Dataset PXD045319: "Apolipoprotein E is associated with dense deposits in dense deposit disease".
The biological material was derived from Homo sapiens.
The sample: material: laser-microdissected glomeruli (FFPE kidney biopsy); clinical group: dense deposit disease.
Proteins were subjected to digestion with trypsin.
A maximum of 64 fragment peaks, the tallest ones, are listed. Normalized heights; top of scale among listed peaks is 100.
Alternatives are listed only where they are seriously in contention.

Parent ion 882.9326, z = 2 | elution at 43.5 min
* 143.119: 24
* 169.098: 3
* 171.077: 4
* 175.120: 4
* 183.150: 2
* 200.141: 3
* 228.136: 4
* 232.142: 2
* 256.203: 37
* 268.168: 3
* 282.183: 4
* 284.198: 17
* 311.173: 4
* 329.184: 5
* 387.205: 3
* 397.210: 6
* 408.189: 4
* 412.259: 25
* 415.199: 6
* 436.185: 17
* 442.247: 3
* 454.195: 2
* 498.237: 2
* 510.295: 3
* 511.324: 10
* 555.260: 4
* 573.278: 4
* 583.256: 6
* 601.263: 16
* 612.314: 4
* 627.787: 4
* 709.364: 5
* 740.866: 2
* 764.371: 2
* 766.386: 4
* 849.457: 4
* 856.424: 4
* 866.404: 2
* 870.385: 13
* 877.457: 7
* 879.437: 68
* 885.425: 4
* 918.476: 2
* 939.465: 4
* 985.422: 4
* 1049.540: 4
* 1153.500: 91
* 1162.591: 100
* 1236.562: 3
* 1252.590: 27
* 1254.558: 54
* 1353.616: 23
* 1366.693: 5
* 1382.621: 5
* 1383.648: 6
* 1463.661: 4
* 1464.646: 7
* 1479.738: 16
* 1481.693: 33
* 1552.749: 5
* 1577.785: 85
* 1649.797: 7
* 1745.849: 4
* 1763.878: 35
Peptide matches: {"[Carbamidomethyl]-LLQVTPADSGEYVC[Carbamidomethyl]R": "uncertain, 60%"}
Fragment assignments:
* 143.119: 24 [a1]
* 169.098: 3 [unknown]
* 171.077: 4 [unknown]
* 175.120: 4 [y1]
* 183.150: 2 [unknown]
* 200.141: 3 [unknown]
* 228.136: 4 [unknown]
* 232.142: 2 [unknown]
* 256.203: 37 [a2]
* 268.168: 3 [unknown]
* 282.183: 4 [unknown]
* 284.198: 17 [b2]
* 311.173: 4 [QVT-H2O internal]
* 329.184: 5 [QVT internal]
* 387.205: 3 [unknown]
* 397.210: 6 [unknown]
* 408.189: 4 [unknown]
* 412.259: 25 [b3]
* 415.199: 6 [unknown]
* 436.185: 17 [unknown]
* 442.247: 3 [unknown]
* 454.195: 2 [unknown]
* 498.237: 2 [unknown]
* 510.295: 3 [unknown]
* 511.324: 10 [b4]
* 555.260: 4 [unknown]
* 573.278: 4 [unknown]
* 583.256: 6 [unknown]
* 601.263: 16 [unknown]
* 612.314: 4 [unknown]
* 627.787: 4 [y11(2+)]
* 709.364: 5 [unknown]
* 740.866: 2 [unknown]
* 764.371: 2 [unknown]
* 766.386: 4 [unknown]
* 849.457: 4 [unknown]
* 856.424: 4 [unknown]
* 866.404: 2 [unknown]
* 870.385: 13 [y7]
* 877.457: 7 [unknown]
* 879.437: 68 [unknown]
* 885.425: 4 [unknown]
* 918.476: 2 [unknown]
* 939.465: 4 [unknown]
* 985.422: 4 [y8]
* 1049.540: 4 [unknown]
* 1153.500: 91 [y10]
* 1162.591: 100 [unknown]
* 1236.562: 3 [y11-H2O]
* 1252.590: 27 [unknown]
* 1254.558: 54 [y11]
* 1353.616: 23 [y12]
* 1366.693: 5 [unknown]
* 1382.621: 5 [unknown]
* 1383.648: 6 [unknown]
* 1463.661: 4 [y13-H2O]
* 1464.646: 7 [y13-NH3]
* 1479.738: 16 [unknown]
* 1481.693: 33 [y13]
* 1552.749: 5 [unknown]
* 1577.785: 85 [unknown]
* 1649.797: 7 [unknown]
* 1745.849: 4 [unknown]
* 1763.878: 35 [unknown]